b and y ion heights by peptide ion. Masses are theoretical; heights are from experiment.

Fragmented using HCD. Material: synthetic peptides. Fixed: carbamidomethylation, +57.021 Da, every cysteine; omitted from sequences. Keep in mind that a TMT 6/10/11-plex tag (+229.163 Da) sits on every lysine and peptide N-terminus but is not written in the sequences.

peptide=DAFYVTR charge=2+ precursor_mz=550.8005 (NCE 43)
1) 175.1190,649 = y1
2) 276.1666,90 = y2
3) 345.1971,310 = b1
4) 375.2350,50 = y3
5) 416.2343,460 = b2
6) 538.2984,70 = y4
7) 563.3027,999 = b3
8) 685.3668,60 = y5
9) 726.3660,599 = b4
10) 756.4039,470 = y6
11) 825.4344,100 = b5

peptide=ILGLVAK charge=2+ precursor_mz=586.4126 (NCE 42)
1) 343.2543,999 = b1
2) 376.2757,529 = y1
3) 447.3128,619 = y2
4) 456.3383,360 = b2
5) 513.3598,440 = b3
6) 546.3813,340 = y3
7) 626.4438,450 = b4
8) 659.4653,100 = y4
9) 716.4868,380 = y5
10) 725.5123,250 = b5
11) 796.5494,110 = b6
12) 829.5709,410 = y6

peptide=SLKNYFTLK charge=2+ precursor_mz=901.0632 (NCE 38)
1) 317.2022,420 = b1
2) 376.2757,999 = y1
3) 430.2863,240 = b2
4) 451.2972,40 = b4^2
5) 489.3598,410 = y2
6) 532.8289,120 = b5^2
7) 590.4075,380 = y3
8) 606.3631,170 = b6^2
9) 656.8869,160 = b7^2
10) 686.4236,110 = y7^2
11) 713.4290,50 = b8^2
12) 737.4759,290 = y4
13) 742.9657,130 = y8^2
14) 787.5442,350 = b3
15) 900.5392,679 = y5
16) 1014.5822,240 = y6
17) 1064.6505,280 = b5
18) 1211.7189,270 = b6
19) 1312.7666,210 = b7
20) 1371.8401,70 = y7
21) 1425.8506,110 = b8
22) 1484.9241,30 = y8

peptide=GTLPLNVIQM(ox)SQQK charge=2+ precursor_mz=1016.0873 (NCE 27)
1) 287.1917,60 = b1
2) 376.2757,250 = y1
3) 388.2393,250 = b2
4) 501.3234,999 = b3
5) 504.3343,140 = y2
6) 598.3762,20 = b4
7) 632.3929,80 = y3
8) 711.4603,150 = b5
9) 719.4249,130 = y4
10) 765.9292,130 = y11^2
11) 822.4713,30 = y12^2
12) 825.5032,130 = b6
13) 866.4603,70 = y5
14) 924.5716,210 = b7
15) 994.5189,160 = y6
16) 1037.6556,170 = b8
17) 1107.6029,110 = y7
18) 1165.7142,60 = b9
19) 1206.6714,30 = y8
20) 1312.7496,30 = b10
21) 1320.7144,40 = y9
22) 1433.7983,10 = y10
23) 1527.8402,10 = b12
24) 1530.8511,150 = y11
25) 1643.9352,10 = y12
26) 1655.8988,10 = b13

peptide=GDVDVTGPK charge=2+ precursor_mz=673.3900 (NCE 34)
1) 287.1917,110 = b1
2) 316.2025,20 = y4^2
3) 376.2757,130 = y1
4) 402.2186,799 = b2
5) 473.3285,380 = y2
6) 501.2870,160 = b3
7) 530.3500,490 = y3
8) 616.3140,999 = b4
9) 631.3976,390 = y4
10) 715.3824,210 = b5
11) 730.4661,400 = y5
12) 816.4301,140 = b6
13) 845.4930,100 = y6
14) 873.4515,110 = b7
15) 944.5614,120 = y7
16) 1059.5884,20 = y8

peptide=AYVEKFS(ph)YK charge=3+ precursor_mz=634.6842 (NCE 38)
1) 301.2073,999 = b1
2) 376.2757,829 = y1
3) 464.2707,779 = b2
4) 525.3234,669 = b5^2
5) 539.3391,799 = y2
6) 563.3391,490 = b3
7) 598.8576,450 = b6^2
8) 692.3817,589 = b4
9) 706.3374,50 = y3